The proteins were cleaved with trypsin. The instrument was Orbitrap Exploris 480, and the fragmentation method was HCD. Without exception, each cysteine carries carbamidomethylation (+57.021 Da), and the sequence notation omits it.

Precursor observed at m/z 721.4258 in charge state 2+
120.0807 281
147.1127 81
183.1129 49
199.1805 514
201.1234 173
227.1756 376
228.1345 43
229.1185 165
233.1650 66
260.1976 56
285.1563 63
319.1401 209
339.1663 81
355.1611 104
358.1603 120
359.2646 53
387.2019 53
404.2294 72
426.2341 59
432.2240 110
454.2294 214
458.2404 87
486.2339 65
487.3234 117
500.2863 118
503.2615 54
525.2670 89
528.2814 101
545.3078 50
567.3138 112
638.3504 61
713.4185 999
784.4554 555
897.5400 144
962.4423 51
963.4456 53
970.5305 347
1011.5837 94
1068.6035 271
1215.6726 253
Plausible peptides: {"ILFGNLAPEGAVIK": "confident, 99%"}
Modifications: none; Calculated monoisotopic mass: 1440.8341 Da; Precursor mass error: +2.1 ppm; Intensity explained: 73%; Cleavages seen: 10 of 13; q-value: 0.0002; Measured neutral mass: 1440.837 Da; Order taken from the database: P8-E9, G10-A11
Ion assignments:
mz,ion
120.0807,F immonium
147.1127,y1
199.1805,a2
227.1756,b2
228.1345,internal NL
260.1976,y2
285.1563,internal GNL
319.1401,internal FGN
355.1611,internal APEG
359.2646,y3
432.2240,internal LFGN
454.2294,internal PEGAV
487.3234,y5
528.2814,b5-NH3
545.3078,b5
567.3138,internal PEGAVI
713.4185,y7
784.4554,y8
897.5400,y9
1011.5837,y10
1068.6035,y11
1215.6726,y12